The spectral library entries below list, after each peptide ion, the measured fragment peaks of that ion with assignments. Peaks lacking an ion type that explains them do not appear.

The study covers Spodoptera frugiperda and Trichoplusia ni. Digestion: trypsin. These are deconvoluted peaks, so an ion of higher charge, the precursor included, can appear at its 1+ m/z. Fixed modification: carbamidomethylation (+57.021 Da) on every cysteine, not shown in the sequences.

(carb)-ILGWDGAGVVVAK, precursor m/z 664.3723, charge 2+
(129.102,52) = a1
(157.097,47) = b1
(159.092,37) = immonium W
(218.150,14) = y2
(270.182,31) = b2
(327.201,17) = b3
(416.285,9) = y4
(700.435,40) = y8
(815.465,76) = y9
(1001.544,16) = y10
(1058.557,100) = y11
(1171.628,16) = y12
Probability: 85%